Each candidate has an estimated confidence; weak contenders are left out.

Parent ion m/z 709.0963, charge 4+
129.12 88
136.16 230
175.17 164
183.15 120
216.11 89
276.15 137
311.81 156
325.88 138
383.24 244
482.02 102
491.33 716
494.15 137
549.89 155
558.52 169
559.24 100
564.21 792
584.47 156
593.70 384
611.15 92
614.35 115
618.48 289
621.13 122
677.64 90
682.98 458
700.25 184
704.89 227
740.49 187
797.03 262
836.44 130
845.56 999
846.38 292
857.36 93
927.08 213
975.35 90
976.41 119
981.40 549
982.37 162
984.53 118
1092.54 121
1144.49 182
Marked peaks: 175.17 [y1+], 549.89 [y9++], 614.35 [y10++], 682.98 [y11++], 740.49 [y12++], 797.03 [y13++], 845.56 [y14++], 564.21 [y14+++], 927.08 [y15++], 618.48 [y15+++], 984.53 [y16++], 1092.54 [y18++], 276.15 [b5++], 325.88 [b6++], 383.24 [b7++], 981.40 [b9+], 491.33 [b9++], 1144.49 [b10+], 621.13 [b11++], 677.64 [b12++], 836.44 [y14-H2O++], 975.35 [y16-H2O++], 494.15 [y3+ or b4+], 704.89 [prec-H2O++++], 136.16 [immonium Y], 982.37 [b9+ isotope]
Best match: VRTHGVDTDYPLDHEFITGGEYRR, 0.99
Calculated monoisotopic mass: 2832.3580 Da; Share of listed intensity explained: 77%; Backbone bonds with an ion: 12 of 23; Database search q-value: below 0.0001; Precursor neutral mass: 2832.356 Da; Residues the ladder does not order: V1-G5, F16-R23

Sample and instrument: The proteins had been digested by trypsin. Fragmentation: HCD; instrument: Orbitrap Fusion. Low-resolution MS/MS; allow 0.5 m/z on fragment masses.